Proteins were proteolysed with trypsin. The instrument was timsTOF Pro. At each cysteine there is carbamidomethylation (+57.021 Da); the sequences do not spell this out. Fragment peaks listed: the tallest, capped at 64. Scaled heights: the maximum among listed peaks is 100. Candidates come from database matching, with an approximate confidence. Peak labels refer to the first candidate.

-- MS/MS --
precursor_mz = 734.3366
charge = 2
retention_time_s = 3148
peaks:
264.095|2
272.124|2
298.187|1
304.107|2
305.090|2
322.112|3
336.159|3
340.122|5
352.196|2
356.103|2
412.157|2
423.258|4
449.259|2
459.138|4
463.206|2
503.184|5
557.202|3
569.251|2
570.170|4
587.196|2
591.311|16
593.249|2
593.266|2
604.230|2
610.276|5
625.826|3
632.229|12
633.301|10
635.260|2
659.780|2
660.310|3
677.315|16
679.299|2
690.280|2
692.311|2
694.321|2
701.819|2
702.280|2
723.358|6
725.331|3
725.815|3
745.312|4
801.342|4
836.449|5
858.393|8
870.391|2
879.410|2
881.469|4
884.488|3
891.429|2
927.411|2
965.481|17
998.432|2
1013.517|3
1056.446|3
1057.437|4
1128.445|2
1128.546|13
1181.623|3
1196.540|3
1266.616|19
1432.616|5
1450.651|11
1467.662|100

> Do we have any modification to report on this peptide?
Modifications to report: none.

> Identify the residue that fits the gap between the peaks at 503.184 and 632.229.
A difference of 129.045 is observed; it matches glutamate (E), residue mass 129.043.

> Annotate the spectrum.
m/z 463.206: y3
m/z 610.276: y4
m/z 723.358: y5
m/z 836.449: y6
m/z 965.481: y7
m/z 1128.546: y8
m/z 633.301: y9^2
m/z 340.122: b3
m/z 503.184: b4
m/z 632.229: b5
m/z 745.312: b6
m/z 858.393: b7
m/z 593.249: y4-NH3
m/z 322.112: b3-H2O
m/z 604.230: a5
m/z 725.331: prec-H2O^2
m/z 725.815: prec-NH3^2
m/z 1467.662: prec

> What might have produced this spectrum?
DSHYELLFQCR
Assignment confidence: 0.99